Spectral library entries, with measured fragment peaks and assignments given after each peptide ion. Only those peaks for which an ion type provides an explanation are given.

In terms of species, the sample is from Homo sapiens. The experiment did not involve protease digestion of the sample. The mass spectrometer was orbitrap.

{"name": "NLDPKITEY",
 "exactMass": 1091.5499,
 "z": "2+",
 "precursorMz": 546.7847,
 "mz_values": [84.081, 86.097, 87.056, 88.040, 136.076, 182.082, 200.140, 211.108, 226.156, 228.135, 231.098, 293.114, 326.135, 339.241, 341.183, 343.162, 440.288, 454.267, 569.330, 653.355, 732.393, 750.404],
 "intensity_values": [8, 44, 6, 16, 31, 36, 100, 18, 34, 33, 7, 15, 6, 28, 12, 7, 11, 12, 26, 6, 8, 50],
 "assignment": ["immonium K-17", "immonium L/I", "a1", "immonium D", "immonium Y", "y1", "a2", "b2-17", "internal PK", "b2", "internal TE", "y2-18", "b3-17", "internal PKI", "internal DPK", "b3", "internal PKIT", "internal LDPK", "internal PKITE", "y5", "y6-18", "y6"]}
Reliability: 0.99

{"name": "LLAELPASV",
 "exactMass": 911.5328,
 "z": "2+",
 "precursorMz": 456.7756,
 "mz_values": [70.066, 72.082, 86.097, 118.087, 141.103, 159.077, 169.098, 185.128, 187.109, 199.181, 201.088, 205.119, 227.176, 238.119, 243.134, 256.130, 282.182, 298.213, 314.172, 355.197, 369.217, 373.209, 399.261, 409.248, 411.226, 427.257, 468.283, 540.342, 637.397],
 "intensity_values": [49, 84, 99, 75, 19, 6, 32, 12, 30, 78, 19, 100, 43, 14, 7, 23, 18, 21, 53, 42, 6, 44, 14, 6, 7, 54, 8, 23, 6],
 "assignment": ["immonium P", "immonium V", "immonium L/I", "y1", "internal PA-28", "internal AS", "internal PA", "internal LA", "y2-18", "a2", "internal AE", "y2", "b2", "internal PAS-18", "internal EL", "internal PAS", "internal LPA", "b3", "internal LAE", "y4-18", "internal LPAS", "y4", "a4", "b4-18", "internal AELP", "b4", "y5-18", "b5", "b6"]}
Reliability: 0.99

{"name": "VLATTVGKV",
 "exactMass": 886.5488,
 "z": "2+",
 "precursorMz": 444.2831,
 "mz_values": [72.082, 84.082, 86.097, 173.093, 185.165, 213.161, 246.182, 303.204, 402.275, 503.321, 604.367, 675.405, 770.479],
 "intensity_values": [68, 11, 67, 16, 100, 42, 9, 24, 11, 9, 11, 24, 5],
 "assignment": ["immonium V", "immonium K-17", "immonium L/I", "internal AT", "a2", "b2", "y2", "y3", "y4", "y5", "y6", "y7", "b8"]}
Reliability: 0.99